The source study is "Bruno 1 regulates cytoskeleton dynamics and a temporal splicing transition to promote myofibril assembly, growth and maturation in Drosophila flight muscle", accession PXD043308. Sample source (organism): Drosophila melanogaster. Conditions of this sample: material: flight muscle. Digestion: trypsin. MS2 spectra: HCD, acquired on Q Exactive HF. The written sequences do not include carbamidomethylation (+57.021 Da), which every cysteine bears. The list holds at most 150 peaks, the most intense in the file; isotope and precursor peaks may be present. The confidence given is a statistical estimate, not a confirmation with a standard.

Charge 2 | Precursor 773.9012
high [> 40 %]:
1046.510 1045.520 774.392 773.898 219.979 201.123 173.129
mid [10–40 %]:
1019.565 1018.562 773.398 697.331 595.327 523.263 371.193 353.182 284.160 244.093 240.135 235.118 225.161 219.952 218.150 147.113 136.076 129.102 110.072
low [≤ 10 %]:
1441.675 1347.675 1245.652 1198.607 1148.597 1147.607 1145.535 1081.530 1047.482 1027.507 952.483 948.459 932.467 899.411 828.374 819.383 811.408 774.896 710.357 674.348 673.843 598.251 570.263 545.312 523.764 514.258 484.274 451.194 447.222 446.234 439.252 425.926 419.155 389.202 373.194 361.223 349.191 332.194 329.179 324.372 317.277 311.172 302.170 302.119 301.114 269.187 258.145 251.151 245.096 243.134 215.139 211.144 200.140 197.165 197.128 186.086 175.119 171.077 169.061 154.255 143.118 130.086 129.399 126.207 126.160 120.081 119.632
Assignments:
- 147.113: y1
- 218.150: y2
- 349.191: y3
- 595.327: y5
- 710.357: y6
- 811.408: y7
- 948.459: y8
- 1045.520: y9
- 523.263: y9^2
- 1245.652: y11
- 673.843: y12^2
- 201.123: b2
- 302.170: b3
- 389.202: b4
- 952.483: b9
- 1198.607: b11
- 129.102: y1-18
- 130.086: y1-17
- 200.140: y2-18
- 1027.507: y9-18
- 514.258: y9-18^2
- 284.160: b3-18
- 371.193: b4-18
- 484.274: b5-18
- 1081.530: b10-18
- 173.129: a2
- 773.898: precursor^2
- 197.128: internal LT-18
- 211.144: internal LP
- 215.139: internal LT
- 235.118: internal PH
- 451.194: internal PHTD
- 697.331: internal PHTDFV
- 110.072: immonium H
- 120.081: immonium F
- 523.764: y9^2 M+1
- 674.348: y12^2 M+1
- 774.392: precursor^2 M+1
- 774.896: precursor^2 M+2
Peptide call: SLTSLPHTDFVMAK
Probability correct: 99%
Calculated mass: 1545.7861 Da
Cleavages seen: 11 of 13
Residues whose order the peaks leave open: S1-L2, F10-V11